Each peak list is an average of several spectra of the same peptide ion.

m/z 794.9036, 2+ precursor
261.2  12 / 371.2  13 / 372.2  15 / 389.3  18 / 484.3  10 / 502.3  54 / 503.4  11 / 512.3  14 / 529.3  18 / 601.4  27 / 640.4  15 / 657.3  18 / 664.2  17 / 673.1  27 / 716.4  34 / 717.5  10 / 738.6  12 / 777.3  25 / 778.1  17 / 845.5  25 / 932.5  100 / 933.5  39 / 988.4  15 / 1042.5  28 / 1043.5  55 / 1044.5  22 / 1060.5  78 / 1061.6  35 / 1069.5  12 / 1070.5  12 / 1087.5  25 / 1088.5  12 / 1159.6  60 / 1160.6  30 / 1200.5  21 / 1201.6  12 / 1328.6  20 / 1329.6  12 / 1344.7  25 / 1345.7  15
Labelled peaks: 261.2 = y2 | 389.3 = y3 | 502.3 = y4 | 601.4 = y5 | 716.4 = y6 | 845.5 = y7 | 932.5 = y8 | 1060.5 = y9 | 1159.6 = y10 | 1344.7 = y12 | 673.1 = y12++ | 738.6 = y13++ | 529.3 = b5 | 657.3 = b6 | 988.4 = b9 | 1087.5 = b10 | 1200.5 = b11 | 1328.6 = b12 | 371.2 = y3-H2O | 372.2 = y3-NH3 | 484.3 = y4-H2O | 1042.5 = y9-H2O | 1043.5 = y9-NH3 | 512.3 = b5-NH3 | 640.4 = b6-NH3 | 1069.5 = b10-H2O | 1070.5 = b10-NH3 | 503.4 = y4 iso1 | 717.5 = y6 iso1 | 933.5 = y8 iso1 | 1044.5 = y9-NH3 iso1 | 1061.6 = y9 iso1 | 1088.5 = b10 iso1 | 1160.6 = y10 iso1 | 1201.6 = b11 iso1 | 1329.6 = b12 iso1 | 1345.7 = y12 iso1
Rank 1: LMGQVQSEDVLQNK (almost certain)
Formula: C66H113N19O24S
Calculated mass: 1587.7927 Da
Intensity explained: 94%
Cleavages seen: 11 of 13
Protein's organism: Rattus norvegicus

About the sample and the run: Sample origin: Rattus norvegicus. Precursors were fragmented using CID. Fragment m/z values are accurate only to about 0.5.